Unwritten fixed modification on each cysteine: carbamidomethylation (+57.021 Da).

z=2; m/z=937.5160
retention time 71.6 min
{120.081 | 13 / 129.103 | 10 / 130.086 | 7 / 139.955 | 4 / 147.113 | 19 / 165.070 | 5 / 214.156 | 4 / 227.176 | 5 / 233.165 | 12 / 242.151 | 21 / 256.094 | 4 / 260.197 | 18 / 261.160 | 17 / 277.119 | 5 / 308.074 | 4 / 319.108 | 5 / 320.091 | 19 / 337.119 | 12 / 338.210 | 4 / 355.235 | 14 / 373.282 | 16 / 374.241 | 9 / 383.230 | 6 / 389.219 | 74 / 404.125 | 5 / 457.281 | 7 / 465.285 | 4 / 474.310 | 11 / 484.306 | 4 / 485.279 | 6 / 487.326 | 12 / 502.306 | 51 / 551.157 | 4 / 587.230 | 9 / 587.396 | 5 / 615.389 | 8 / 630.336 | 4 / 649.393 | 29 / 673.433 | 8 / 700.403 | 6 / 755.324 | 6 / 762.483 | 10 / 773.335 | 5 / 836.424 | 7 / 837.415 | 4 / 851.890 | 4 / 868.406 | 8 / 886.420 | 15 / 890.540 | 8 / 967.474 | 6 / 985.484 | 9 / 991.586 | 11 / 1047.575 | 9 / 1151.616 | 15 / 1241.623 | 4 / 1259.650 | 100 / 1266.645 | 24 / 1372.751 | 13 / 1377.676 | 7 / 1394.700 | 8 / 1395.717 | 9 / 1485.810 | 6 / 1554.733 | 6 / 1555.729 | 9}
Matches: {"FIQLLPDTSADSVLVQK": "99%"}
Error: -1.2 ppm
Bonds covered: 9 of 16
Taxon: Danio rerio
Annotation: 120.081 is F immonium, 129.103 is y1-H2O, 130.086 is y1-NH3, 147.113 is y1, 214.156 is internal IQ-CO, 227.176 is internal LL, 233.165 is a2, 242.151 is internal IQ, 261.160 is b2, 355.235 is internal IQL, 374.241 is y3, 389.219 is b3, 474.310 is a4, 485.279 is b4-NH3, 487.326 is y4, 502.306 is b4, 587.230 is internal PDTSAD, 587.396 is a5, 615.389 is b5, 630.336 is y12²⁺, 673.433 is y6, 1047.575 is y10, 1259.650 is y12, 1372.751 is y13, 1485.810 is y14

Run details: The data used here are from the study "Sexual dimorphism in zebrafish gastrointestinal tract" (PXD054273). Sample from Danio rerio. Recorded for this sample: material: gastrointestinal tract. Cleaved with trypsin. Mass spectrometer Q Exactive HF, fragmentation HCD.